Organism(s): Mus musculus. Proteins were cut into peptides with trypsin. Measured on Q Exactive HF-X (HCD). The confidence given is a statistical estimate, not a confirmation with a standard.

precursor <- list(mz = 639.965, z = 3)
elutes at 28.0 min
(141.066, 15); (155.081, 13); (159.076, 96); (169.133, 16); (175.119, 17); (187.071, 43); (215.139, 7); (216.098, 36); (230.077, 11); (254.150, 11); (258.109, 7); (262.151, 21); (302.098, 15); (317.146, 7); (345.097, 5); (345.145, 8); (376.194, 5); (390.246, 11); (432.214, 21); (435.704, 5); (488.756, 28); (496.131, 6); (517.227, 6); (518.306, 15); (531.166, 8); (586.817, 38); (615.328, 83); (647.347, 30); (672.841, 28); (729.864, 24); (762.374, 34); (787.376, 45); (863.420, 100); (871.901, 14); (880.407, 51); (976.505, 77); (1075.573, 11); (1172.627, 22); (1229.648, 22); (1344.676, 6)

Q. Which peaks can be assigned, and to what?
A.
175.12	y1
262.15	y2
390.25	y3
518.31	y4
647.35	y5
762.37	y6
863.42	y7
432.21	y7(2+)
976.51	y8
488.76	y8(2+)
1075.57	y9
1172.63	y10
586.82	y10(2+)
1229.65	y11
615.33	y11(2+)
1344.68	y12
672.84	y12(2+)
729.86	y13(2+)
787.38	y14(2+)
880.41	y16(2+)
159.08	b2
216.10	b3
871.90	y16-17(2+)
141.07	b2-18
155.08	internal-GP
187.07	internal-GE
215.14	internal-LT
230.08	internal-DN
254.15	internal-GPV
258.11	internal-EQ
302.10	internal-GED

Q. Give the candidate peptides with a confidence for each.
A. SAGEDNDGPVLTDEQKSR - confident